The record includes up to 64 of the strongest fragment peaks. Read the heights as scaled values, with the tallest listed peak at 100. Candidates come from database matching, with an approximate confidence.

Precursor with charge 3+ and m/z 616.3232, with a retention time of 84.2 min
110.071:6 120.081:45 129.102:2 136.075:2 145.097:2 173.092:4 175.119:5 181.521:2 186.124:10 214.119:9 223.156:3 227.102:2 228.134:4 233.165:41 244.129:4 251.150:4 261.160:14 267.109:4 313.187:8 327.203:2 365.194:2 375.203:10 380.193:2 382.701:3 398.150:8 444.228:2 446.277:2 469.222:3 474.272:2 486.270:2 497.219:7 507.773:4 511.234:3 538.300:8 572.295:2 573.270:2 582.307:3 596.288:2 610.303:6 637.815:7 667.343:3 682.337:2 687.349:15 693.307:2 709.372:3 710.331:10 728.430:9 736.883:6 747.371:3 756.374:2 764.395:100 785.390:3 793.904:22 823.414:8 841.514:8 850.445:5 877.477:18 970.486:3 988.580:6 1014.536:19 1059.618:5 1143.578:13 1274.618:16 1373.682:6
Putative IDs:
- FLNVVMEHIPETVYR | 0.99
Mass error: +1.6 ppm
Explained intensity: 84%
Bonds covered: 12 of 14
Measured neutral mass: 1845.948 Da
Labelled peaks: 110.071 (imm. H); 120.081 (imm. F); 136.075 (imm. Y); 175.119 (y1); 186.124 (internal NV-CO); 214.119 (internal NV); 223.156 (internal HI-CO); 227.102 (internal PE); 228.134 (internal LN); 233.165 (a2); 251.150 (internal HI); 261.160 (b2); 267.109 (internal EH); 313.187 (internal NVV); 327.203 (internal LNV); 375.203 (b3); 380.193 (internal EHI); 382.701 (y6++); 398.150 (internal MEH); 444.228 (internal NVVM); 446.277 (a4); 474.272 (b4); 497.219 (internal VMEH); 507.773 (y8++); 511.234 (internal MEHI); 538.300 (y4); 572.295 (y9++); 637.815 (y10++); 667.343 (y5); 687.349 (y11++); 736.883 (y12++); 747.371 (y6-NH3); 764.395 (y6); 785.390 (y13-NH3++); 793.904 (y13++); 850.445 (y14++); 877.477 (y7); 970.486 (b8); 1014.536 (y8); 1143.578 (y9); 1274.618 (y10); 1373.682 (y11)
Likely interfering peptide: TAAFLLPTLER [z=2] - 173.092 (b2); 244.129 (b3); 728.430 (y6); 841.514 (y7); 988.580 (y8); 1059.618 (y9)

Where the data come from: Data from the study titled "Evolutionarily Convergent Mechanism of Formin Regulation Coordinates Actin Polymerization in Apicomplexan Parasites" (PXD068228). The biological source of the sample is Toxoplasma gondii ME49. Protein digestion was performed with trypsin. The instrument was Orbitrap Eclipse.